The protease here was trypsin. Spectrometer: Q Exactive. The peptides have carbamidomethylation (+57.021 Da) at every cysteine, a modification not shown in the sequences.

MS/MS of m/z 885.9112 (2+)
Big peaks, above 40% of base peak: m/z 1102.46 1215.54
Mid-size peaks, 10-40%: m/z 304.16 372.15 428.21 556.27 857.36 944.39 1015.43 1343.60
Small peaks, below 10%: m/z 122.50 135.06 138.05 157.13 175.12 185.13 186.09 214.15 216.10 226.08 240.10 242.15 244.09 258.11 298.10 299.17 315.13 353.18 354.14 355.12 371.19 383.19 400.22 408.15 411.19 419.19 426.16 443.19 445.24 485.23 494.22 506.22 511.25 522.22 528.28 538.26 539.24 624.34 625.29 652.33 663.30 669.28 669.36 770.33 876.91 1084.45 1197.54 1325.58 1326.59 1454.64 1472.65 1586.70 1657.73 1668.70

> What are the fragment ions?
y1 175.12; y2 304.16; y3 419.19; y4 506.22; y5 669.28; y6 770.33; y7 857.36; y8 944.39; y9 1015.43; y10 1102.46; y11 1215.54; y12 1343.60; y13 1472.65; y14 1586.70; y15 1657.73; b2 185.13; b3 299.17; b4 428.21; b5 556.27; b6 669.36; y10-H2O 1084.45; y11-H2O 1197.54; y12-H2O 1325.58; y12-NH3 1326.59; y12-H2O++ 663.30; y13-H2O 1454.64; b4-NH3 411.19; b5-H2O 538.26; b5-NH3 539.24; b6-NH3 652.33; a2 157.13; a4 400.22; a5 528.28; precursor-H2O++ 876.91; int AN 186.09; int QI-CO 214.15; int NE-CO 216.10; int NE-H2O 226.08; int EQ-H2O 240.10; int QI 242.15; int NE 244.09; int EQ 258.11; int ANE 315.13; int EQI-H2O 353.18; int NEQ-H2O 354.14; int EQI 371.19; int NEQ 372.15; int ANEQ 443.19; int NEQI 485.23

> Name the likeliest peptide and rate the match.
IANEQISASSTYSDER
Match probability: 99%